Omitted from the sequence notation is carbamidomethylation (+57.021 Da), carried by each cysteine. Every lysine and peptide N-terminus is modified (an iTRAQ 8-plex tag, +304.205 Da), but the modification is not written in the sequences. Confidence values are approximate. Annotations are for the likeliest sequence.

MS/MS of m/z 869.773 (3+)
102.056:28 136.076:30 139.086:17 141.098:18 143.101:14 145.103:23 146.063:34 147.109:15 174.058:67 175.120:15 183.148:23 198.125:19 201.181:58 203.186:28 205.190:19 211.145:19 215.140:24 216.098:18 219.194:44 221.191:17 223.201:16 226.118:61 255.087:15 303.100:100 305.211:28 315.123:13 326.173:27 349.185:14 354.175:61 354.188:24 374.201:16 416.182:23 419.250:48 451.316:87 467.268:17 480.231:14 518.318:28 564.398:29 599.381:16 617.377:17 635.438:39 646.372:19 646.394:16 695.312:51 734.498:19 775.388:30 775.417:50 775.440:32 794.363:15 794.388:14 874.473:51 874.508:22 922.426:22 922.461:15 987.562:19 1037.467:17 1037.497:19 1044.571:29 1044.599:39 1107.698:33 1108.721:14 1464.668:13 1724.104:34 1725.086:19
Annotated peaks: imm E 102.056, y1 175.120, tag ion 305.211, y3 349.185, b1 419.250, y4 480.231, b2 518.318, b3 646.372, y6 695.312, b4 775.417, y7 794.388, b5 874.508, y8 922.426, b6 987.562, y9 1037.467, b7 1044.599, y13 1464.668
Putative IDs:
  NVQEVLGVGEQLDQVSQMSSR [0.99]
Modified residues: only the fixed ones; Molecular formula: C101[13C]7H183N32[15N]O39S; Calculated mass: 2606.3277 Da; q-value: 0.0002; Neutral mass: 2606.297 Da; Stretches of unproven order: G9-L12, S16-Q17

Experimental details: Biological source: Arachis hypogaea. The protease used was trypsin. Spectra from TripleTOF 5600.